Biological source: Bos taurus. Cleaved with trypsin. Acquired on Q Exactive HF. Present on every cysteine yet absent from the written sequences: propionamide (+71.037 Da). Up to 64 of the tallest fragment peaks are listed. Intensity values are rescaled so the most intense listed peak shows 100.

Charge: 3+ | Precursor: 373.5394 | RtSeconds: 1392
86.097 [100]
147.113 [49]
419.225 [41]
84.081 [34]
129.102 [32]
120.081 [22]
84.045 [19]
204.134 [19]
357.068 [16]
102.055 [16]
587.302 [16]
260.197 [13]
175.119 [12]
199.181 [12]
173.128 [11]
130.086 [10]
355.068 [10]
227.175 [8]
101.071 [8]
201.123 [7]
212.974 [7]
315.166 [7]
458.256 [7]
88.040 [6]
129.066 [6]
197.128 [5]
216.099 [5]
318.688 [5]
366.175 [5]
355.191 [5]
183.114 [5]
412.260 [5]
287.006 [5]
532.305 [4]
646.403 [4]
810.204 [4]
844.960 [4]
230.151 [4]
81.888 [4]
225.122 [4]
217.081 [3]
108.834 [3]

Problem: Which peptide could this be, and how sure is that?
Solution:
1. KTLDELSQGK (0.99)

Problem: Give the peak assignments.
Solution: 147.113 y1, 204.134 y2, 419.225 y4, 532.305 y5, 230.151 b2, 458.256 b4, 587.302 b5, 129.102 y1-18, 130.086 y1-17, 315.166 y3-17, 173.128 internal LS-28, 183.114 internal LS-18, 201.123 internal LS, 216.099 internal SQ, 84.045 immonium E-18, 84.081 immonium K-17, 86.097 immonium L/I, 88.040 immonium D, 101.071 immonium Q, 102.055 immonium E

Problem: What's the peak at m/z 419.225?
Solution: The peak at m/z 419.225 comes from y4, that is, the last 4 residues (SQGK), charge 1+.